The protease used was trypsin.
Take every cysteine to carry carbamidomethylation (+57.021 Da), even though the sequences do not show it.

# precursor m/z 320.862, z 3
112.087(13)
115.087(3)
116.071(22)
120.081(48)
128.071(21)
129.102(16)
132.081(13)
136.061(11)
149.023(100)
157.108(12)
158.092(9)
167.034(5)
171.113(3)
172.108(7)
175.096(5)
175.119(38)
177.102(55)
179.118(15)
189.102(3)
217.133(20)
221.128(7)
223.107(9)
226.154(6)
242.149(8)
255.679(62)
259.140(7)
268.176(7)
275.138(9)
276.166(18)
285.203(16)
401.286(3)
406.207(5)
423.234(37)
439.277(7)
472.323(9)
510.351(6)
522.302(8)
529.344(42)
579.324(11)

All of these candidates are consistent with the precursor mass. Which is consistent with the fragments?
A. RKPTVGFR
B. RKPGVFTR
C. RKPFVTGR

B, namely RKPGVFTR.

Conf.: very strong, 99%
Annotation:
y1: 175.119
y2: 276.166
y3: 423.234
y4: 522.302
y5: 579.324
b2: 285.203
b4: 439.277
y1-H2O: 157.108
y1-NH3: 158.092
y2-NH3: 259.140
y3-NH3: 406.207
b2-NH3: 268.176
imm(R-NH3): 112.087
imm(F): 120.081